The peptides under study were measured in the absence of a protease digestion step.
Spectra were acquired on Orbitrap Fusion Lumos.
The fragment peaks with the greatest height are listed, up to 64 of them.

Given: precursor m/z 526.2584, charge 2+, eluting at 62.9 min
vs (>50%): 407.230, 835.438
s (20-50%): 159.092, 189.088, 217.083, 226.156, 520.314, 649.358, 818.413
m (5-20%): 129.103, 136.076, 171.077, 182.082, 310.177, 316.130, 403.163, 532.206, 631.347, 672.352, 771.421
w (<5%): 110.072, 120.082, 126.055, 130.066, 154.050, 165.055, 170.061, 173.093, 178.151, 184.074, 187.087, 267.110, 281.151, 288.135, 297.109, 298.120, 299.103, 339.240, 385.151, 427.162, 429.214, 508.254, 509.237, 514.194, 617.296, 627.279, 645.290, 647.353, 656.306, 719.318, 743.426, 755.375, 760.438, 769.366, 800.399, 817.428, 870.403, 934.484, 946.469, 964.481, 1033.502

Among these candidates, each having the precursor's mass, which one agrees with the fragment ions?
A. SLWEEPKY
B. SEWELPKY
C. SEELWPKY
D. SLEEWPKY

B - SEWELPKY. Matching b and y ions: 5 for A, 11 for B, 7 for C and 5 for D.

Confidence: 99%
Assignments:
136.076  Imm-Y
159.092  Imm-W
182.082  y1
189.088  a2
217.083  b2
226.156  internal PK
288.135  internal EW-28
298.120  internal EW-18
310.177  y2
316.130  internal EW
339.240  internal LPK
385.151  b3-18
403.163  b3
407.230  y3
429.214  internal WEL
514.194  b4-18
520.314  y4
532.206  b4
617.296  a5
627.279  b5-18
631.347  y5-18
645.290  b5
649.358  y5
817.428  y6-18
818.413  y6-17
835.438  y6
946.469  y7-18
964.481  y7